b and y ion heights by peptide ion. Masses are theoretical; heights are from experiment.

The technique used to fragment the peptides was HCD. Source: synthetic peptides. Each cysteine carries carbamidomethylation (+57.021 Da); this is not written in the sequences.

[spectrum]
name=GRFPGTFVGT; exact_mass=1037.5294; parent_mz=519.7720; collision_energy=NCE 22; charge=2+
m/z abundance Ion
120.066 15.4 y1
177.087 39.6 y2
214.130 2.2 b2
258.140 18.6 b5^2
276.155 11.9 y3
361.198 6.2 b3
382.198 20.8 b7^2
423.224 6.1 y4
431.732 59.9 b8^2
458.251 1.1 b4
460.243 28.5 b9^2
515.273 2.1 b5
524.271 0.8 y5
616.320 11.4 b6
678.346 5.4 y7
763.389 80.1 b7
825.414 1.8 y8
862.457 100.0 b8
919.478 22.5 b9

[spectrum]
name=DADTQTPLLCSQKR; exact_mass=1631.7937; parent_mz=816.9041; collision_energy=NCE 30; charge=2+
m/z abundance Ion
175.119 6.3 y1
187.071 7.5 b2
302.098 12.4 b3
303.214 2.1 y2
403.146 14.6 b4
431.272 1.2 y3
452.755 0.6 y7^2
501.282 11.1 y8^2
518.305 5.1 y4
531.205 6.0 b5
551.805 6.8 y9^2
615.835 2.8 y10^2
632.252 13.4 b6
666.359 10.4 y11^2
678.335 16.1 y5
723.872 4.5 y12^2
759.391 4.3 y13^2
791.419 11.7 y6
842.389 0.6 b8
904.503 4.2 y7
955.473 0.6 b9
1001.556 100.0 y8
1102.604 29.5 y9
1230.662 9.1 y10
1331.710 2.1 y11
1446.737 0.9 y12

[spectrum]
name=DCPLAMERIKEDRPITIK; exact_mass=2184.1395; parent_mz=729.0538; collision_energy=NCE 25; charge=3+
m/z abundance Ion
147.113 12.9 y1
260.197 4.4 y2
276.065 27.2 b2
421.758 5.6 y7^2
486.202 2.5 b4
557.239 3.1 b5
814.961 6.0 y13^2
850.480 22.3 y14^2
907.022 5.7 y15^2
955.548 100.0 y16^2
963.482 5.1 b16^2
1020.024 9.7 b17^2

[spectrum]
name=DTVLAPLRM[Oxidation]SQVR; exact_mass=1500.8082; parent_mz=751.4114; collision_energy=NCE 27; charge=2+
m/z abundance Ion
175.119 17.6 y1
316.150 7.6 b3
429.234 10.5 b4
500.271 10.8 b5
664.356 4.6 b12^2
693.898 100.0 y12^2
710.408 7.0 b7
1327.704 9.9 b12

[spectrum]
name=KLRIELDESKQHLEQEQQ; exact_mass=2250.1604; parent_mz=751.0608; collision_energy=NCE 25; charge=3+
m/z abundance Ion
147.076 80.7 y1
275.135 18.7 y2
404.178 5.0 y3
434.766 4.5 b7^2
499.287 4.3 b8^2
532.236 8.8 y4
606.851 10.2 b10^2
627.807 9.8 y10^2
661.279 6.6 y5
670.880 6.9 b11^2
692.329 13.0 y11^2
739.410 51.9 b12^2
795.952 44.9 b13^2
860.473 42.0 b14^2
868.525 12.2 b7
924.502 31.6 b15^2
989.024 70.5 b16^2
997.568 13.8 b8
1005.498 5.6 y16^2
1053.053 100.0 b17^2

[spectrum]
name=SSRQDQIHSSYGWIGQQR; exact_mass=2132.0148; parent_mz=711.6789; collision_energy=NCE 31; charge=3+
m/z abundance Ion
175.119 14.2 y1
303.178 2.4 y2
351.662 3.2 b6^2
394.214 3.4 y6^2
431.236 2.2 y3
476.733 61.3 b8^2
488.258 54.3 y4
520.249 53.9 b9^2
563.765 22.3 b10^2
574.258 30.2 b5
601.342 37.4 y5
645.297 17.1 b11^2
659.818 29.7 y11^2
673.808 33.0 b12^2
702.317 61.2 b6
766.847 11.3 b13^2
787.421 56.3 y6
815.401 100.0 b7
823.390 9.7 b14^2
844.442 73.7 y7
952.460 12.2 b8
1007.506 38.1 y8
1094.538 49.7 y9
1181.570 75.8 y10
1318.629 7.4 y11

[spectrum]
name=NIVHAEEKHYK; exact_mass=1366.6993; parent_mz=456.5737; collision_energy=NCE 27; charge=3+
m/z abundance Ion
147.113 13.1 y1
228.134 16.1 b2
310.176 7.8 y2
447.235 11.9 y3
452.730 14.1 y7^2
461.243 16.1 b8^2
521.259 38.4 y8^2
570.793 100.0 y9^2
627.336 13.5 y10^2
904.452 17.0 y7

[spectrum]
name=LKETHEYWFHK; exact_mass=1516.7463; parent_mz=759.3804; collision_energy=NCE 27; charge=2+
m/z abundance Ion
147.113 18.9 y1
242.186 38.2 b2
284.172 72.9 y2
371.229 37.2 b3
431.240 28.3 y3
472.277 10.1 b4
523.746 11.0 y7^2
574.270 12.1 y8^2
609.336 27.1 b5
617.319 30.5 y4
617.798 6.2 b9^2
638.791 81.8 y9^2
686.328 100.0 b10^2
702.838 63.8 y10^2
738.378 33.7 b6
780.383 34.0 y5
901.441 21.9 b7
909.425 45.4 y6
1046.484 50.5 y7
1087.521 24.7 b8
1147.532 66.6 y8
1234.589 79.6 b9
1276.575 71.7 y9
1371.648 30.6 b10

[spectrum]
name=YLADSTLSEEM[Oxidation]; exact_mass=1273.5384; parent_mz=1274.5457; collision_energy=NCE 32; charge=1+
m/z abundance Ion
166.053 54.0 y1
277.155 100.0 b2
295.096 53.5 y2
348.192 33.9 b3
424.138 9.3 y3
463.219 90.7 b4
511.170 39.8 y4
550.251 15.8 b5
624.255 19.4 y5
651.298 22.3 b6
725.302 5.8 y6
764.383 8.0 b7
812.334 2.2 y7
851.415 4.1 b8
1109.500 2.6 b10

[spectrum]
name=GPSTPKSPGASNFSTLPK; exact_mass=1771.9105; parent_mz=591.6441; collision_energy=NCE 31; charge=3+
m/z abundance Ion
147.113 9.3 y1
155.081 29.2 b2
242.114 11.7 b3
244.166 100.0 y2
343.161 11.0 b4
346.703 2.3 y6^2
357.250 10.4 y3
376.701 0.6 b8^2
403.724 1.0 y7^2
405.211 2.1 b9^2
440.730 4.3 b10^2
447.240 0.8 y8^2
458.297 12.5 y4
484.246 1.6 b11^2
541.267 3.8 b12^2
545.329 44.0 y5
559.796 11.2 y11^2
568.309 3.6 b6
603.312 3.2 y12^2
614.801 3.0 b13^2
655.341 14.9 b7
667.359 3.5 y13^2
692.398 42.2 y6
715.886 27.0 y14^2
765.383 1.0 b16^2
766.409 5.4 y15^2
806.441 24.7 y7
809.415 20.0 b9
809.925 6.8 y16^2
880.452 21.6 b10
893.473 19.9 y8
964.510 4.0 y9
967.484 7.8 b11
1021.531 6.4 y10
1081.527 7.6 b12
1118.584 15.4 y11
1205.616 9.7 y12

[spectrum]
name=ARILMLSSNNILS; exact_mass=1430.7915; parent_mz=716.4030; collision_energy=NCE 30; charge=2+
m/z abundance Ion
106.050 1.6 y1
219.134 37.4 y2
228.146 2.3 b2
332.218 1.4 y3
341.230 3.4 b3
349.723 2.1 b6^2
393.239 3.6 b7^2
454.314 18.3 b4
493.776 7.3 b9^2
550.798 95.0 b10^2
585.354 29.7 b5
607.340 66.7 b11^2
663.882 3.2 b12^2
698.438 48.4 b6
785.470 20.1 b7
872.502 12.6 b8
986.545 24.8 b9
1100.588 100.0 b10
1213.672 50.7 b11

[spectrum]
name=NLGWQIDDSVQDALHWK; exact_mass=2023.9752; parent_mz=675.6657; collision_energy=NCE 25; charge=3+
m/z abundance Ion
147.113 3.4 y1
228.134 30.6 b2
285.156 9.4 b3
333.192 7.0 y2
449.233 2.1 y7^2
470.251 5.4 y3
471.235 3.3 b4
498.767 0.8 y8^2
542.283 1.1 y9^2
583.335 2.4 y4
599.294 1.9 b5
599.796 1.1 y10^2
654.372 3.7 y5
657.310 6.3 y11^2
712.378 0.9 b6
713.852 14.8 y12^2
777.881 20.3 y13^2
827.405 0.9 b7
870.921 15.6 y14^2
897.458 7.2 y7
899.431 100.0 y15^2
955.973 1.4 y16^2
996.526 2.1 y8
1029.464 0.7 b9
1083.558 3.3 y9
1198.585 3.4 y10
1313.612 6.0 y11
1426.696 4.5 y12